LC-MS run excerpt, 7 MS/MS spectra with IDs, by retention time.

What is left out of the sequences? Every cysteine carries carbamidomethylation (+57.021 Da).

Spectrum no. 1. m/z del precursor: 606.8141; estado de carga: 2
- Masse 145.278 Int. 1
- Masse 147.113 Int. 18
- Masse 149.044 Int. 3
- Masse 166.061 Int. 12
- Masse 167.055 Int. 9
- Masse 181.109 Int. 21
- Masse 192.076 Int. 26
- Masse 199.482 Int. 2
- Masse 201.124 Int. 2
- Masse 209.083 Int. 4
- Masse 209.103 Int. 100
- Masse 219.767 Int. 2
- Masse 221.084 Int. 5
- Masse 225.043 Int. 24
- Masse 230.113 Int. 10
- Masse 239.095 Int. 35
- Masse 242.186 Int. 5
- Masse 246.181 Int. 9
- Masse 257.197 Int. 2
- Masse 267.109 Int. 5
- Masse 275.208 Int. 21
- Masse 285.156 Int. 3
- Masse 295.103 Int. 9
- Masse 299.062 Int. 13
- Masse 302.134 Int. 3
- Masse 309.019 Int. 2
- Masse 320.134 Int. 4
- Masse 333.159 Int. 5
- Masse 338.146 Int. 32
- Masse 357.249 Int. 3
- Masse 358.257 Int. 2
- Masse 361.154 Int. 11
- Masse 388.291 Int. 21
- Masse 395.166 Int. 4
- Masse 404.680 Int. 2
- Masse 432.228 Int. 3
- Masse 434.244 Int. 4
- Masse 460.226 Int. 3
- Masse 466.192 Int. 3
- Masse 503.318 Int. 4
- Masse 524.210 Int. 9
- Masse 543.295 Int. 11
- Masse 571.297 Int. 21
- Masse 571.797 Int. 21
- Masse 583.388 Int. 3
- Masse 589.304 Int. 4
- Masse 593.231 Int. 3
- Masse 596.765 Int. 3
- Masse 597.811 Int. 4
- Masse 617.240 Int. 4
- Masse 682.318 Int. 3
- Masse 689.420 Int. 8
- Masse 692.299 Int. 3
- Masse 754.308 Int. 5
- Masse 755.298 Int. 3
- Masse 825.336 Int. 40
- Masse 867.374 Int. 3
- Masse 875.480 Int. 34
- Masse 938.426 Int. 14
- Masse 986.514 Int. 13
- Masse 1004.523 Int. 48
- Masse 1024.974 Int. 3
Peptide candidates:
* AHEGESVDIKK, probability 99%
Calculated monoisotopic mass: 1211.6146 Da
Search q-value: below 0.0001
Order not shown by the fragments: S6-V7
Assignments:
* 147.113 = y1+
* 181.109 = a2+
* 209.103 = b2+
* 242.186 = int. IK
* 257.197 = y2-H2O+
* 267.109 = int. HE
* 275.208 = y2+
* 302.134 = int. SVD
* 320.134 = b3-H2O+
* 338.146 = b3+
* 388.291 = y3+
* 395.166 = b4+
* 503.318 = y4+
* 524.210 = b5+
* 571.297 = y10++
* 571.797 = y10++ iso1
* 593.231 = b6-H2O+
* 597.811 = prec-H2O++
* 689.420 = y6+
* 692.299 = b7-H2O+
* 825.336 = b8+
* 875.480 = y8+
* 938.426 = b9+
* 986.514 = y9-H2O+
* 1004.523 = y9+

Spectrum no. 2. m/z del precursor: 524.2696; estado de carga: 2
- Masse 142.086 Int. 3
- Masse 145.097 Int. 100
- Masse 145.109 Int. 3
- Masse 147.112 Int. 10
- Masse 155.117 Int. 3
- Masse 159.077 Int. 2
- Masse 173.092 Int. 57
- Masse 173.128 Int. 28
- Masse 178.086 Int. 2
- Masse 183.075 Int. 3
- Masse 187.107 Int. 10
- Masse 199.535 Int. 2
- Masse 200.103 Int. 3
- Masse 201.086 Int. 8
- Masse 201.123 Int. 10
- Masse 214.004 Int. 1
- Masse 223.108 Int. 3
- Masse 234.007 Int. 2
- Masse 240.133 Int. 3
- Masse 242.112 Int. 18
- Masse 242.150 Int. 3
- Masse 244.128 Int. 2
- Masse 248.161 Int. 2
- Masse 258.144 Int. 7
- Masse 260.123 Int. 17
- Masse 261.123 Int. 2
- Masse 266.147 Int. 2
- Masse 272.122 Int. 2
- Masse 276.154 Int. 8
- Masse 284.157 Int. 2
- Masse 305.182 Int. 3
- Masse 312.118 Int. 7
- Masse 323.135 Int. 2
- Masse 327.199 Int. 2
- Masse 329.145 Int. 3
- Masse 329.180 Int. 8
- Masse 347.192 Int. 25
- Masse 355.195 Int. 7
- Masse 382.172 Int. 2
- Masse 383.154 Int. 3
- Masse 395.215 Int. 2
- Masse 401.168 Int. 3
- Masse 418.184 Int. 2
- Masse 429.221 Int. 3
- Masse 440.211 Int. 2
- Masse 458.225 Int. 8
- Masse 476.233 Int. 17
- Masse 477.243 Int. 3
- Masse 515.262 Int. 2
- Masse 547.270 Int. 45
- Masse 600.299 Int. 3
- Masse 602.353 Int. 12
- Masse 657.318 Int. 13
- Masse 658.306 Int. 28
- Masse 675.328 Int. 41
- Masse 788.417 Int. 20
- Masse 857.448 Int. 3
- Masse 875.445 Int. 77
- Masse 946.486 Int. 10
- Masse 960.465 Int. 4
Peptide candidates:
* TASLQAEAEK, probability 99%
Calculated monoisotopic mass: 1046.5244 Da
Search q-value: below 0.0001
Order not shown by the fragments: none
Assignments:
* 145.097 = a2+
* 147.112 = y1+
* 159.077 = int. AS
* 173.092 = b2+
* 173.128 = int. SL-CO
* 183.075 = int. AE-H2O
* 200.103 = int. QA
* 201.086 = int. AE
* 201.123 = int. SL
* 242.112 = b3-H2O+
* 242.150 = int. LQ
* 258.144 = y2-H2O+
* 260.123 = b3+
* 272.122 = int. AEA
* 276.154 = y2+
* 329.145 = int. QAE
* 329.180 = y3-H2O+
* 347.192 = y3+
* 355.195 = b4-H2O+
* 401.168 = int. AEAE
* 429.221 = y8-H2O++
* 458.225 = y4-H2O+
* 476.233 = y4+
* 515.262 = prec-H2O++
* 547.270 = y5+
* 657.318 = y6-H2O+
* 658.306 = y6-NH3+
* 675.328 = y6+
* 788.417 = y7+
* 875.445 = y8+
* 946.486 = y9+

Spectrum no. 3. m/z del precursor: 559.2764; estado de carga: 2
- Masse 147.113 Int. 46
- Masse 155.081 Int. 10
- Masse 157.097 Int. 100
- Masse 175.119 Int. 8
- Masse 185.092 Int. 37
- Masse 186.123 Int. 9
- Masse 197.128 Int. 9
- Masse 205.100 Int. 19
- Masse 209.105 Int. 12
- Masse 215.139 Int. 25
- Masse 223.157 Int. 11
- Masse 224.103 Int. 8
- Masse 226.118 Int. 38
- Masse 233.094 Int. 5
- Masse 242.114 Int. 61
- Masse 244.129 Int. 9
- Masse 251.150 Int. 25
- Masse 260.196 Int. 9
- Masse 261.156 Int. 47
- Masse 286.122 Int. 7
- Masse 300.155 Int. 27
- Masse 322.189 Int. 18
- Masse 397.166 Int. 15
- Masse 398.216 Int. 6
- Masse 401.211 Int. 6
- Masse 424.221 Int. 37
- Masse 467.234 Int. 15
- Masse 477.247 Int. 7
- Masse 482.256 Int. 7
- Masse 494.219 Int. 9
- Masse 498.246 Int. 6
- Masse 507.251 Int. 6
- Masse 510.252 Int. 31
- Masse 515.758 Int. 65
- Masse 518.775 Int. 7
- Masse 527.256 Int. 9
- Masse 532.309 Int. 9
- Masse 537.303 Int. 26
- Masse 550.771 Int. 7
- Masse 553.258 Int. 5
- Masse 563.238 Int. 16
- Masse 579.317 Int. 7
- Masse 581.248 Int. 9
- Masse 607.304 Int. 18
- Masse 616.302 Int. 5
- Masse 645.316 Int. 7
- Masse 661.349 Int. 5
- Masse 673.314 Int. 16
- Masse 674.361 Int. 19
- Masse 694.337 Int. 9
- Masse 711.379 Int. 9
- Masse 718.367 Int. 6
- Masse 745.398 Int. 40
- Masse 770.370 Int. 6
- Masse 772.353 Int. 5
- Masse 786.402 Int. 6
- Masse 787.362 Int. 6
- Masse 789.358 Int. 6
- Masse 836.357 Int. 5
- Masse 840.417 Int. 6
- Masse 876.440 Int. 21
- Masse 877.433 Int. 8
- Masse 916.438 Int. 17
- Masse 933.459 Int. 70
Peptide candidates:
* SPGMAHLYNK, probability 99%
Calculated monoisotopic mass: 1116.5386 Da
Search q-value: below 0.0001
Order not shown by the fragments: none
Assignments:
* 147.113 = y1+
* 155.081 = int. PG
* 157.097 = a2+
* 185.092 = b2+
* 209.105 = int. AH
* 223.157 = int. HL-CO
* 224.103 = b3-H2O+
* 242.114 = b3+
* 244.129 = y2-NH3+
* 251.150 = int. HL
* 261.156 = y2+
* 286.122 = int. PGM
* 322.189 = int. AHL
* 397.166 = int. GMAH
* 424.221 = y3+
* 467.234 = y8++
* 494.219 = int. PGMAH
* 507.251 = y9-NH3++
* 515.758 = y9++
* 537.303 = y4+
* 553.258 = a6+
* 563.238 = b6-H2O+
* 581.248 = b6+
* 607.304 = int. PGMAHL
* 674.361 = y5+
* 694.337 = b7+
* 745.398 = y6+
* 876.440 = y7+
* 916.438 = y8-NH3+
* 933.459 = y8+

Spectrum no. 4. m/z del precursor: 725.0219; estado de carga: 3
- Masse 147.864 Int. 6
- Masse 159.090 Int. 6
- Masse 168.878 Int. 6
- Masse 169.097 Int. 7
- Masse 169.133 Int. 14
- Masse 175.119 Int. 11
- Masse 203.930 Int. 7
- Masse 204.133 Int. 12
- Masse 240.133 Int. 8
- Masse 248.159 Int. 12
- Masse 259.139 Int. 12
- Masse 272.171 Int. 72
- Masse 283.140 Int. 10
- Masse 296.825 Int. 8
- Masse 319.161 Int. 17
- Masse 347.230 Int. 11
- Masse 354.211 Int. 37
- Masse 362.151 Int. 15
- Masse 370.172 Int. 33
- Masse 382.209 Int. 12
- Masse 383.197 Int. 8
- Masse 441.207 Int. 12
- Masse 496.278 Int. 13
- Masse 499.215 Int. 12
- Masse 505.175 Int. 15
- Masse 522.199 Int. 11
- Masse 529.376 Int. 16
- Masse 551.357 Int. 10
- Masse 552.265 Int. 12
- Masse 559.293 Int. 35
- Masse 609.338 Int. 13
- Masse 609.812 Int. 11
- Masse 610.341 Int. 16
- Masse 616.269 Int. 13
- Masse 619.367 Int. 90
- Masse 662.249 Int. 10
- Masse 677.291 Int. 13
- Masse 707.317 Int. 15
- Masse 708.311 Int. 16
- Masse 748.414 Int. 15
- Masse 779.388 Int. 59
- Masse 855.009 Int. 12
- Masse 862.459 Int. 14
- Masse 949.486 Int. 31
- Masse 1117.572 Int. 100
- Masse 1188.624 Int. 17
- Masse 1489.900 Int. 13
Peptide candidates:
* AGGPVSM(+15.99)PSGQAPASNEPLHPR, probability 99%
Calculated monoisotopic mass: 2172.0382 Da
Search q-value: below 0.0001
Order not shown by the fragments: A1-P4, S6-M7, P8-Q11, P13-A14, P18-H20
Assignments:
* 169.097 = int. AP
* 175.119 = y1+
* 240.133 = int. APA
* 272.171 = y2+
* 283.140 = b4+
* 354.211 = a5+
* 370.172 = int. PSGQ
* 382.209 = b5+
* 441.207 = int. PSGQA
* 499.215 = int. PASNE
* 559.293 = y10++
* 616.269 = b7+
* 619.367 = y5+
* 748.414 = y6+
* 779.388 = y15++
* 862.459 = y7+
* 949.486 = y8+
* 1117.572 = y10+
* 1188.624 = y11+

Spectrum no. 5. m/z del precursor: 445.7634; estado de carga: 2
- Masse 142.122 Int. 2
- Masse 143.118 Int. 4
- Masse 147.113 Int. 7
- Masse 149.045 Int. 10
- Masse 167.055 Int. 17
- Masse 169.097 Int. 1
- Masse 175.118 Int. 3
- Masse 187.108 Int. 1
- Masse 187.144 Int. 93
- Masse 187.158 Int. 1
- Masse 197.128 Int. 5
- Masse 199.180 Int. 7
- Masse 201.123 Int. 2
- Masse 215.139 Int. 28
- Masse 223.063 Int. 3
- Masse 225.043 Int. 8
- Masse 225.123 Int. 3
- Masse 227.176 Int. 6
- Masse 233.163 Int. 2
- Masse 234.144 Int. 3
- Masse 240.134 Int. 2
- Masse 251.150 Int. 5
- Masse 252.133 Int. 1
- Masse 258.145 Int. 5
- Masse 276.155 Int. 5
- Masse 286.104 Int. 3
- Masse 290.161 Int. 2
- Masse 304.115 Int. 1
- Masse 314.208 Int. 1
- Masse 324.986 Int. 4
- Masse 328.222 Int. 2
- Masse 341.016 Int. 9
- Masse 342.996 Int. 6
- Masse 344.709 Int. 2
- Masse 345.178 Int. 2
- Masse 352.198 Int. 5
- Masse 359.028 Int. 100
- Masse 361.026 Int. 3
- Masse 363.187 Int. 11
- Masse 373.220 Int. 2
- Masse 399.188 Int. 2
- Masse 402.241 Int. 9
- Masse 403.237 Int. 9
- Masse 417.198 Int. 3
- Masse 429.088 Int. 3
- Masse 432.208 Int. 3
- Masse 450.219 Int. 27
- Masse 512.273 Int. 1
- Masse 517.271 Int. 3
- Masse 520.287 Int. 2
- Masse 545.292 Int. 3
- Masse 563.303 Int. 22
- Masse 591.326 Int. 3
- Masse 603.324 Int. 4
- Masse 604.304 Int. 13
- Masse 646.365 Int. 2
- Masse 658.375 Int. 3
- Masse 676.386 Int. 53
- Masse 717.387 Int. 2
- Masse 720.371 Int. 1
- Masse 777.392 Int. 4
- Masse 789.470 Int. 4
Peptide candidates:
* TLLLSSEK, probability 99%
Calculated monoisotopic mass: 889.5120 Da
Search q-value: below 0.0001
Order not shown by the fragments: none
Assignments:
* 147.113 = y1+
* 187.144 = a2+
* 197.128 = b2-H2O+
* 199.180 = int. LL-CO
* 201.123 = int. LS
* 215.139 = b2+
* 227.176 = int. LL
* 258.145 = y2-H2O+
* 276.155 = y2+
* 286.104 = int. SSE-H2O
* 304.115 = int. SSE
* 314.208 = int. LLS
* 328.222 = b3+
* 345.178 = y3-H2O+
* 363.187 = y3+
* 417.198 = int. LSSE
* 432.208 = y4-H2O+
* 450.219 = y4+
* 545.292 = y5-H2O+
* 563.303 = y5+
* 658.375 = y6-H2O+
* 676.386 = y6+
* 789.470 = y7+

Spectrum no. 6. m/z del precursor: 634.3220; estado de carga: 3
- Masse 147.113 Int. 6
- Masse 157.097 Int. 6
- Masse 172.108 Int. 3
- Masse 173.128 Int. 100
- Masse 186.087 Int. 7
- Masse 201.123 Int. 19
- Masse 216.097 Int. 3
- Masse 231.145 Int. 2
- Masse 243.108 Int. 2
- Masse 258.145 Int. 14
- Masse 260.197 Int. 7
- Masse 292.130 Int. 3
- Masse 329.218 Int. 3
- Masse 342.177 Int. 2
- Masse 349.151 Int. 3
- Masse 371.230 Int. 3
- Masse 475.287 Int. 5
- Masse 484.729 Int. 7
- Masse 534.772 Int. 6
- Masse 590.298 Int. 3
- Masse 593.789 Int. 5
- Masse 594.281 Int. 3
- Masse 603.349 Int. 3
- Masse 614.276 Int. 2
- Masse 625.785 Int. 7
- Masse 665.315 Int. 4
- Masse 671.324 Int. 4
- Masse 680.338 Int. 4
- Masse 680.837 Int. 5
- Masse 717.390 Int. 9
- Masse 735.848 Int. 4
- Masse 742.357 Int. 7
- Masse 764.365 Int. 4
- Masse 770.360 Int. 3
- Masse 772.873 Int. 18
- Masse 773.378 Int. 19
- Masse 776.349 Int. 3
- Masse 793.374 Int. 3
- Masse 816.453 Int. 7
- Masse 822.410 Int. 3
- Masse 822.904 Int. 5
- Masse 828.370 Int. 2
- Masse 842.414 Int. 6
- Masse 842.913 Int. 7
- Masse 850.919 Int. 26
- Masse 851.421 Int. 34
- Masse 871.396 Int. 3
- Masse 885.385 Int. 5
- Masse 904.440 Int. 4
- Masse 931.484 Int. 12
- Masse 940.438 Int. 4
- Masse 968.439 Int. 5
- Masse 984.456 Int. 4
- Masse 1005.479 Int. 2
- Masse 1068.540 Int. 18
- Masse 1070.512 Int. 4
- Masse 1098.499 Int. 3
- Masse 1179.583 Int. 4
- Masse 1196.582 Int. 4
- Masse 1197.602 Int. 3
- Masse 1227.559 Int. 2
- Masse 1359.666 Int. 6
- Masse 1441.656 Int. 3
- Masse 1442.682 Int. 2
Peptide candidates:
* SIGVGQYQHDVNQSQLK, probability 99%
Calculated monoisotopic mass: 1899.9439 Da
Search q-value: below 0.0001
Order not shown by the fragments: S1-I2, G5-Q6, Y7-Q8, S14-Q15
Assignments:
* 147.113 = y1+
* 157.097 = int. GV
* 173.128 = a2+
* 186.087 = int. GQ
* 201.123 = b2+
* 216.097 = int. QS
* 243.108 = int. NQ
* 258.145 = b3+
* 260.197 = y2+
* 292.130 = int. QY
* 342.177 = int. VNQ
* 349.151 = int. GQY
* 371.230 = y3-NH3+
* 475.287 = y4+
* 534.772 = y9++
* 590.298 = y10-NH3++
* 603.349 = y5+
* 671.324 = y11-H2O++
* 680.338 = y11++
* 680.837 = y11++ iso1
* 717.390 = y6+
* 735.848 = y12-NH3++
* 764.365 = y13-NH3++
* 772.873 = y13++
* 773.378 = y13++ iso1
* 816.453 = y7+
* 822.410 = y14++
* 822.904 = y14++ iso1
* 842.414 = y15-NH3++
* 842.913 = y15-NH3++ iso1
* 850.919 = y15++
* 851.421 = y15++ iso1
* 931.484 = y8+
* 1068.540 = y9+
* 1179.583 = y10-NH3+
* 1359.666 = y11+

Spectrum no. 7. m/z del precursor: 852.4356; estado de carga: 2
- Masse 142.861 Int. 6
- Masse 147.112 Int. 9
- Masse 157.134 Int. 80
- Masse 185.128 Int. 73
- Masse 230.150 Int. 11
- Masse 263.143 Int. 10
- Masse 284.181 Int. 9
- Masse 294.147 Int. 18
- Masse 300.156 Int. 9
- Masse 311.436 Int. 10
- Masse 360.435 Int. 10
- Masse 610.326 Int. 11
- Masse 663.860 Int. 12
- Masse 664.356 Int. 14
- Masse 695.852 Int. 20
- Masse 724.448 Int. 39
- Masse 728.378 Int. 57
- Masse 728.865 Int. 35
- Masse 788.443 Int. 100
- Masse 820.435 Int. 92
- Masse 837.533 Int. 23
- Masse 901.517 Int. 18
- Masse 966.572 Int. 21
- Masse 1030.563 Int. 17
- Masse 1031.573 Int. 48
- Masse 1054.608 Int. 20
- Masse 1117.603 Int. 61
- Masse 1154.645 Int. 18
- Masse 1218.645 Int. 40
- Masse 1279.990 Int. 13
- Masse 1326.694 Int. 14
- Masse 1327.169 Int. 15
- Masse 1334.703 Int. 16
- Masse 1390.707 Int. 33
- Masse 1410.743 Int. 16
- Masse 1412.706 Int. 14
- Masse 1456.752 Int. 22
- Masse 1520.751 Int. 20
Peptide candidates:
* ALEGDTSEIGRPAIM(+15.99)K, probability 99%
Calculated monoisotopic mass: 1702.8560 Da
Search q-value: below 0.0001
Order not shown by the fragments: A1-L2, G4-D5, G10-I14
Assignments:
* 147.112 = y1+
* 157.134 = a2+
* 185.128 = b2+
* 230.150 = y2-CH4SO+
* 294.147 = y2+
* 300.156 = int. LEG
* 695.852 = y13++
* 724.448 = y7-CH4SO+
* 788.443 = y7+
* 820.435 = prec-CH4SO++
* 837.533 = y8-CH4SO+
* 901.517 = y8+
* 966.572 = y9-CH4SO+
* 1030.563 = y9+
* 1117.603 = y10+
* 1154.645 = y11-CH4SO+
* 1218.645 = y11+
* 1326.694 = y13-CH4SO+
* 1390.707 = y13+

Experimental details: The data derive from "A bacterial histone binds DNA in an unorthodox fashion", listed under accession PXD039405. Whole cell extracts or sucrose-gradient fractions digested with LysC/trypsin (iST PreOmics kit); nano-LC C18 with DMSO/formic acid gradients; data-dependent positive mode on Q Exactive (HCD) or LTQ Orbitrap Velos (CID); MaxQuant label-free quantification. Conditions of this sample: organism: Bdellovibrio bacteriovorus; material: cells; extract: whole cell extract; method: Q Exactive, HCD, 120 min gradient. Enzyme: trypsin. Fragmented using HCD.